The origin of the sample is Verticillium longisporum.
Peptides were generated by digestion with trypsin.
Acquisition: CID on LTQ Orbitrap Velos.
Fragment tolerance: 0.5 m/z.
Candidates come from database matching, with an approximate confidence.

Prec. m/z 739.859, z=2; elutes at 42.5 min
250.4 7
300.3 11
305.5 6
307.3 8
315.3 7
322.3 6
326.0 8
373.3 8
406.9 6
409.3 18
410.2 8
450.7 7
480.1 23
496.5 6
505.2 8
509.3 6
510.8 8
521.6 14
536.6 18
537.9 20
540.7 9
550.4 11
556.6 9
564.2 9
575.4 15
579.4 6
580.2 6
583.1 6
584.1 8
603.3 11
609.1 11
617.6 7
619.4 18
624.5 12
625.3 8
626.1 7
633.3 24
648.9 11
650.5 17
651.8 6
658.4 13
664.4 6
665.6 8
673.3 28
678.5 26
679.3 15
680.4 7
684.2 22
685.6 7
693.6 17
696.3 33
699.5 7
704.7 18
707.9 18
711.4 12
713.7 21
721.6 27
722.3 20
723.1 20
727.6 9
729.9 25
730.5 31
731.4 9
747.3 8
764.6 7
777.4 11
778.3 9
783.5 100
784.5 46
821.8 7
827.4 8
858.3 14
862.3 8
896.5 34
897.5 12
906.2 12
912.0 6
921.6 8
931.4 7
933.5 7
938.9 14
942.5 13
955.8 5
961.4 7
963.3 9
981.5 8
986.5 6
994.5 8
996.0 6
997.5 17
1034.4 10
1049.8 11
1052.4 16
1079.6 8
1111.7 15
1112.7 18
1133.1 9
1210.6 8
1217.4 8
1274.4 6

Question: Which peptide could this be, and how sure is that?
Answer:
- FGYNTIVM[+15.9949]GASFR, confident

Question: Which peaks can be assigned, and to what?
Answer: 322.3: y2; 409.3: y3; 480.1: y4; 583.1: b5; 684.2: y6; 696.3: b6; 730.5: prec-H2O++; 777.4: b7-H2O; 783.5: y7; 784.5: y7 13C; 896.5: y8; 897.5: y8 13C; 942.5: b8; 981.5: b9-H2O; 997.5: y9; 1052.4: b10-H2O; 1111.7: y10